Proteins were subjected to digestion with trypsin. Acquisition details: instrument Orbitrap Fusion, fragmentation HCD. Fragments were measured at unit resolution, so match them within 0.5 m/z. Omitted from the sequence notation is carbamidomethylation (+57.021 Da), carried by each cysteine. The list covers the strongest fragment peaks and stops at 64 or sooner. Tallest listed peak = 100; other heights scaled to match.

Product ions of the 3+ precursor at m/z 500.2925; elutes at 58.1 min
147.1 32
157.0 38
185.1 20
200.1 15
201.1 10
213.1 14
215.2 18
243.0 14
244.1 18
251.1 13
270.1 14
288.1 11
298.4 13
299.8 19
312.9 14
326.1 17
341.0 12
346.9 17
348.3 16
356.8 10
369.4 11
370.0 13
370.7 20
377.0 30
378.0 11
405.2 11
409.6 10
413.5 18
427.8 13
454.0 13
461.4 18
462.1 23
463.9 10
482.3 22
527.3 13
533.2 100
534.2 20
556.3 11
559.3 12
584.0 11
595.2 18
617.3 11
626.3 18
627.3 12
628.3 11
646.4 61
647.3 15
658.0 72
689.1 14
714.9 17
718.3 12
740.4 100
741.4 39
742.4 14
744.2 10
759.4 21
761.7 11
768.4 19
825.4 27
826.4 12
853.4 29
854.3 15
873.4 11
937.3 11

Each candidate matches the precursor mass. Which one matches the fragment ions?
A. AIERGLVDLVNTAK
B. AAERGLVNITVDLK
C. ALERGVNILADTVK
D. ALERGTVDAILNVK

The answer is ALERGVNILADTVK, option C. For the b and y ions, the match counts are 9 for A, 6 for B, 16 for C and 7 for D.

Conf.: high
Assignments:
| m/z | ion |
|---|---|
| 147.1 | y1+ |
| 462.1 | y4+ |
| 533.2 | y5+ |
| 646.4 | y6+ |
| 759.4 | y7+ |
| 873.4 | y8+ |
| 658.0 | y12++ |
| 714.9 | y13++ |
| 185.1 | b2+ |
| 527.3 | b5+ |
| 626.3 | b6+ |
| 740.4 | b7+ |
| 370.7 | b7++ |
| 853.4 | b8+ |
| 157.0 | a2+ |
| 534.2 | y5+ iso1 |
| 647.3 | y6+ iso1 |
| 741.4 | b7+ iso1 |
| 854.3 | b8+ iso1 |